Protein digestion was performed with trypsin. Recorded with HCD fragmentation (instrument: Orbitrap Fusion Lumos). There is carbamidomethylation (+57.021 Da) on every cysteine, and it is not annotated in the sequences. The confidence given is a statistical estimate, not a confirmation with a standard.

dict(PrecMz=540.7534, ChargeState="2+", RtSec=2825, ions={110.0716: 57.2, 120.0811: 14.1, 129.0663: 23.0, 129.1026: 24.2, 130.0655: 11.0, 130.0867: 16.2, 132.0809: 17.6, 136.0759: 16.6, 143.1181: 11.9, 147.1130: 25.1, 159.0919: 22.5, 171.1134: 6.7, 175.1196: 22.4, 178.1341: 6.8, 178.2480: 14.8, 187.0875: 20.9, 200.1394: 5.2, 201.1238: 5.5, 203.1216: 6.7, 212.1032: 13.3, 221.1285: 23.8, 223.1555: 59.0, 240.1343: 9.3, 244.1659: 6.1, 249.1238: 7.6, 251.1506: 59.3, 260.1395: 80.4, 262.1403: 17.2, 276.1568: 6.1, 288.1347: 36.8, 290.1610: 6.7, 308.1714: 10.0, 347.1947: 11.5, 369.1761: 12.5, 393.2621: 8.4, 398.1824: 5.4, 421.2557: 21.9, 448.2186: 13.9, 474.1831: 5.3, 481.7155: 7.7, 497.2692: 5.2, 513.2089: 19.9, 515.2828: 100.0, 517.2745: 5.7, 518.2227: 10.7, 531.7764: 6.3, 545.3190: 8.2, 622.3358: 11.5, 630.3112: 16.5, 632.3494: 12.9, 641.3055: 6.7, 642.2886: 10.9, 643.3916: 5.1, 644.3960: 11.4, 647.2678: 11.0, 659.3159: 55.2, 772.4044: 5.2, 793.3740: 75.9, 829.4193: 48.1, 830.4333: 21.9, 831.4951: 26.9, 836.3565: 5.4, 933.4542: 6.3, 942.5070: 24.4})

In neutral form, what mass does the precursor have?
Neutral mass: 1079.492 Da; formula: (m/z − 1.00728) × 2.

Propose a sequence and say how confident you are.
* TWYDPAAEK, 0.99

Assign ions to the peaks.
{"y(1)-H2O": 129.1026, "y(1)-NH3": 130.0867, "Y immonium": 136.0759, "y(1)": 147.1130, "W immonium": 159.0919, "int(PAA)": 240.1343, "a(2)": 260.1395, "y(2)": 276.1568, "b(2)": 288.1347, "y(3)": 347.1947, "int(PAAE)": 369.1761, "y(8)-NH3++": 481.7155, "y(5)-H2O": 497.2692, "y(5)": 515.2828, "y(6)": 630.3112, "y(7)": 793.3740}

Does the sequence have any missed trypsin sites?
None.

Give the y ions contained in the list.
y1, y2, y3, y5, y6 and y7.

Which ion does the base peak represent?
The signal at m/z 515.2828 is annotated y(5): the last 5 residues (PAAEK), charge 1+.

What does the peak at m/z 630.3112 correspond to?
The peak at m/z 630.3112 is assigned to y(6), which represents the last 6 residues (DPAAEK), charge 1+.